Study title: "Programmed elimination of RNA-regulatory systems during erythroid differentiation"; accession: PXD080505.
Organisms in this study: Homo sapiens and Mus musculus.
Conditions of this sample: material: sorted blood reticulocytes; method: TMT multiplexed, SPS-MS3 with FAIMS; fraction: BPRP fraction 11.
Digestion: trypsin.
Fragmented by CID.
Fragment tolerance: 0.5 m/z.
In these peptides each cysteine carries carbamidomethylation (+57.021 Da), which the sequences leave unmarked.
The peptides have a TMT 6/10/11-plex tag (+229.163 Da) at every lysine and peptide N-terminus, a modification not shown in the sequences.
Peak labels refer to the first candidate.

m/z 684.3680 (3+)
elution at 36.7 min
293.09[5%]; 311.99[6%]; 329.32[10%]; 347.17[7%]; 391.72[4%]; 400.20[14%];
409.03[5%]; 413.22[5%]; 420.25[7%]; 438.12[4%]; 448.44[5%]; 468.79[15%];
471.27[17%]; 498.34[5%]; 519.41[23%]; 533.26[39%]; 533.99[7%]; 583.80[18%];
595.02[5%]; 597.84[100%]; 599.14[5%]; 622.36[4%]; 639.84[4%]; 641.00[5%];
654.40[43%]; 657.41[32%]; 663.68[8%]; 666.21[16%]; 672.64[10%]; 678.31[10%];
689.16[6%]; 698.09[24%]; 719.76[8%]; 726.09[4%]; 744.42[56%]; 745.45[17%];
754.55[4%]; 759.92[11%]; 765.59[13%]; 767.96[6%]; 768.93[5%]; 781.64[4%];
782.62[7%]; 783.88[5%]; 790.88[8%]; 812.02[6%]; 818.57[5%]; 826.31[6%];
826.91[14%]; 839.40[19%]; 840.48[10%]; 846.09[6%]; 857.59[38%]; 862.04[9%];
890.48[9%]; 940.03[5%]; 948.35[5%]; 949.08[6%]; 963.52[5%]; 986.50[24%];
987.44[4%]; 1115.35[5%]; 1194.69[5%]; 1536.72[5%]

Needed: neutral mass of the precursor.
The expression (m/z − 1.00728) × 3 evaluates to 2050.082 Da.

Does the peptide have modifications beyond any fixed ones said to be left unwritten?
No modifications to list.

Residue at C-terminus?
R (arginine).

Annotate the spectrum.
400.20,y4
471.27,y5
657.41,y6
744.42,y7
857.59,y8
986.50,y9
719.76,y14²⁺
1536.72,y15
391.72,b5²⁺
468.79,b7²⁺
533.26,b8²⁺
1194.69,b9
597.84,b9²⁺
654.40,b10²⁺
698.09,b11²⁺
790.88,b12²⁺
826.91,b13²⁺
862.04,b14²⁺
890.48,b15²⁺
759.92,y15-H2O²⁺
498.34,b2-NH3
329.32,y3 or y6²⁺
839.40,b6 or y8-H2O
678.31,p-H2O³⁺
745.45,y7 13C
987.44,y9 13C

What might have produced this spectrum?
REVPAGPEELSWAAGPR (prob. 0.99)

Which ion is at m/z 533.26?
The ion b8²⁺ gives the peak at m/z 533.26; it corresponds to the first 8 residues (REVPAGPE), charge 2+.

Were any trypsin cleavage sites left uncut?
Cleavage did not occur after R1; the total is 1.

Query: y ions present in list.
y4, y5, y6, y7, y8, y9, y14 and y15.

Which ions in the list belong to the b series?
b5, b7, b8, b9, b10, b11, b12, b13, b14 and b15.